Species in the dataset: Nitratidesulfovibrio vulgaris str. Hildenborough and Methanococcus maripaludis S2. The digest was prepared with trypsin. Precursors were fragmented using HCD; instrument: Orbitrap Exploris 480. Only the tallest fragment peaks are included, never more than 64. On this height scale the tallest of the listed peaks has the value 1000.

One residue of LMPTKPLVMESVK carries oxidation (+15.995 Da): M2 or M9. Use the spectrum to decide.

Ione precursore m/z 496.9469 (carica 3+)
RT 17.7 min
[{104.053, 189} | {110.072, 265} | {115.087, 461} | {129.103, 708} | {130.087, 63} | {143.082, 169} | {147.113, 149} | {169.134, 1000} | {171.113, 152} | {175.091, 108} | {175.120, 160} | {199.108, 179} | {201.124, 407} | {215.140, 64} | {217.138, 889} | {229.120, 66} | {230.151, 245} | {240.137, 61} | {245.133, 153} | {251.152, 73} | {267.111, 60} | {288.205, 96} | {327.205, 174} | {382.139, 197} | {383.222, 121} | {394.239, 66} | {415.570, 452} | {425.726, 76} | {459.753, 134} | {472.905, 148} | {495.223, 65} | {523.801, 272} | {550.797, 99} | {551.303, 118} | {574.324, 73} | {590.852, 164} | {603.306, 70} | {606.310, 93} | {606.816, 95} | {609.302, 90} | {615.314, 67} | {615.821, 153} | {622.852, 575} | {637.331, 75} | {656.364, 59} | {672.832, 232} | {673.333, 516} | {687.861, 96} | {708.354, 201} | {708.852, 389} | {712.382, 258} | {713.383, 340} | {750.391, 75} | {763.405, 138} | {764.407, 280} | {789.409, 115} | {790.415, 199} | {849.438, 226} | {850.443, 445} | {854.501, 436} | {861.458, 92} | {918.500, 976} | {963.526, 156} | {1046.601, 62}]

ion(s): y9(2+) at 523.801, y11(2+) at 622.852 and y8 at 918.500 | fits: M9 | does not fit: M2. The site turns out to be M9: LMPTKPLVM(ox)ESVK.

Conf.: 99%
Fragment ions: 104.053 -> imm. M; 129.103 -> y1-H2O; 130.087 -> y1-NH3; 147.113 -> y1; 217.138 -> a2; 245.133 -> b2; 327.205 -> internal-PTK; 383.222 -> y10(3+); 415.570 -> y11(3+); 459.753 -> y8(2+); 523.801 -> y9(2+); 574.324 -> y10(2+); 590.852 -> y11-CH4SO(2+); 622.852 -> y11(2+); 854.501 -> y8-CH4SO; 918.500 -> y8; 1046.601 -> y9